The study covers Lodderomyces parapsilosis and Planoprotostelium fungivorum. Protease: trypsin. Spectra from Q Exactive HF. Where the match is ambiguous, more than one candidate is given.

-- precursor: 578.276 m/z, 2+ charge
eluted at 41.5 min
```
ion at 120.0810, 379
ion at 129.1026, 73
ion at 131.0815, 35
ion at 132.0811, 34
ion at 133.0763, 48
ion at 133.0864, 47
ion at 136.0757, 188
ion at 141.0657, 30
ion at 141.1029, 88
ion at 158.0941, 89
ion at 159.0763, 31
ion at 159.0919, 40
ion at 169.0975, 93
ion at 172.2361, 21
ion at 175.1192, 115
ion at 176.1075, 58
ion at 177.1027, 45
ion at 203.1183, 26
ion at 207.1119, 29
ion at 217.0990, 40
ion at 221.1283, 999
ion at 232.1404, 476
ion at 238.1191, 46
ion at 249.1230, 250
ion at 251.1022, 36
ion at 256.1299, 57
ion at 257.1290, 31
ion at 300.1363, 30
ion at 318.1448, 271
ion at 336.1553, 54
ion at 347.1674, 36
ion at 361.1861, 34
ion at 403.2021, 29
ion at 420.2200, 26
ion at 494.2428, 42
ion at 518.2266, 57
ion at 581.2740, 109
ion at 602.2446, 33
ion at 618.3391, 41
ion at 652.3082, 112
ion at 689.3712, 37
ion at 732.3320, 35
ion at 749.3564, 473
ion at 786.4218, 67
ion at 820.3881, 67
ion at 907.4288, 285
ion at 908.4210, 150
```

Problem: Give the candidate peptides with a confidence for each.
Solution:
  TFSAPASFDGR 99%

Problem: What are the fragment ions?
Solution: 120.0810 F immonium, 131.0815 int. SA-28, 141.0657 int. SA-18, 141.1029 int. AP-28, 158.0941 y1-17, 159.0763 int. SA, 169.0975 int. AP, 175.1192 y1, 221.1283 a2, 232.1404 y2, 238.1191 int. SAP-18, 249.1230 b2, 256.1299 int. SAP, 318.1448 b3-18, 336.1553 b3, 347.1674 y3, 494.2428 y4, 518.2266 int. PASFD, 581.2740 y5, 652.3082 y6, 732.3320 y7-17, 749.3564 y7, 820.3881 y8, 907.4288 y9

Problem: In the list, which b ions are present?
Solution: b2 and b3.

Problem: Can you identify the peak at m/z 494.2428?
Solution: That peak, m/z 494.2428, is y4: the last 4 residues (FDGR), charge 1+.

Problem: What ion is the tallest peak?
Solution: The peak at m/z 221.1283 comes from a2, that is, the first 2 residues (TF), charge 1+, minus CO.

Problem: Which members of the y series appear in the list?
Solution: y1, y2, y3, y4, y5, y6, y7, y8 and y9.